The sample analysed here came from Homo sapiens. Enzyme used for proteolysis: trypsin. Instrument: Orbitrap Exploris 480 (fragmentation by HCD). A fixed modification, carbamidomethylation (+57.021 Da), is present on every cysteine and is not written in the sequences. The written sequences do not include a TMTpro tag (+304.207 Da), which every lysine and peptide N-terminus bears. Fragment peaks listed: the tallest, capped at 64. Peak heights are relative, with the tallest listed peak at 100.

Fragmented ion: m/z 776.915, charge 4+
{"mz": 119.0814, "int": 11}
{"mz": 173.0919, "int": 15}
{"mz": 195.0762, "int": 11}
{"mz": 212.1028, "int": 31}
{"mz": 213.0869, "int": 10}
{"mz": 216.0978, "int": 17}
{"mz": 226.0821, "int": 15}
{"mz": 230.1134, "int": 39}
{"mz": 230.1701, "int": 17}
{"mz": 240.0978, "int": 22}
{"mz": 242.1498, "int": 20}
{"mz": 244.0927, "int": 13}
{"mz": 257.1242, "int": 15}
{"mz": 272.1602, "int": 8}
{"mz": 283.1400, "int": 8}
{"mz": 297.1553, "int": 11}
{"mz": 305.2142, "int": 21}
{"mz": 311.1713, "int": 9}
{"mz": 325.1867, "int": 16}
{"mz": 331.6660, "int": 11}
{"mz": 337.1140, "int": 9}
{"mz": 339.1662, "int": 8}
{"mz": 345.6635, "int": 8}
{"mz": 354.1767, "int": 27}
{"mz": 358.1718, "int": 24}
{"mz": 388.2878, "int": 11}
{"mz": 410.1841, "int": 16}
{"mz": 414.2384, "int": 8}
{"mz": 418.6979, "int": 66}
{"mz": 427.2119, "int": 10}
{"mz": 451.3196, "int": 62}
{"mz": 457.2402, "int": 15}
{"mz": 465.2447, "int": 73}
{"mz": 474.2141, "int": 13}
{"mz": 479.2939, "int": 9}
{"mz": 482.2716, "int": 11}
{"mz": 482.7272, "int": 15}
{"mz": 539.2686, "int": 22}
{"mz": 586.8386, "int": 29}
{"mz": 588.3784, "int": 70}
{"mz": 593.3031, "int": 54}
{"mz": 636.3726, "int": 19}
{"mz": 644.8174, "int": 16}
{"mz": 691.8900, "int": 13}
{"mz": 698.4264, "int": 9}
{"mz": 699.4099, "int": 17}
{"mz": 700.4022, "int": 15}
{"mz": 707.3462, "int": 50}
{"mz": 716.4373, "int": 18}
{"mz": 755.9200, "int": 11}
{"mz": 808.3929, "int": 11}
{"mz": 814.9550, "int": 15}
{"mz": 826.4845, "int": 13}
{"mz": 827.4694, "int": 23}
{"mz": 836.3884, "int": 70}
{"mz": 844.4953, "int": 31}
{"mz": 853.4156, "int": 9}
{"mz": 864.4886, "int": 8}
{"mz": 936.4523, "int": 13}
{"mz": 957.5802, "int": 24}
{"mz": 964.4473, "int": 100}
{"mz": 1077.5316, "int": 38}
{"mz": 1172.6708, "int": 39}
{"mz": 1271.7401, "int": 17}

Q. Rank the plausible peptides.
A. CQNEQLQTAVTQQVSQIQQHK, probability 99%

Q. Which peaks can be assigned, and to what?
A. 451.3196 y_1, 588.3784 y_2, 716.4373 y_3, 844.4953 y_4, 957.5802 y_5, 479.2939 y_5^2+, 1172.6708 y_7, 586.8386 y_7^2+, 1271.7401 y_8, 636.3726 y_8^2+, 700.4022 y_9^2+, 814.9550 y_11^2+, 864.4886 y_12^2+, 465.2447 b_1, 593.3031 b_2, 707.3462 b_3, 836.3884 b_4, 964.4473 b_5, 1077.5316 b_6, 698.4264 y_3-H2O, 699.4099 y_3-NH3, 826.4845 y_4-H2O, 827.4694 y_4-NH3, 414.2384 y_4-NH3^2+, 691.8900 y_9-NH3^2+, 755.9200 y_10-NH3^2+, 808.3929 a_4, 936.4523 a_5, 173.0919 int(TA), 212.1028 int(QT-H2O), 216.0978 int(SQ), 226.0821 int(NE-H2O), 230.1134 int(QT), 242.1498 int(QL), 244.0927 int(NE), 257.1242 int(QQ), 272.1602 int(TAV), 358.1718 int(TQQ), 457.2402 int(VTQQ), 305.2142 cleaved tag

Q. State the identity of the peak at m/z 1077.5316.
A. m/z 1077.5316 is b_6: the first 6 residues (CQNEQL), charge 1+.

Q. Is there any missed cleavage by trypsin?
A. There are none.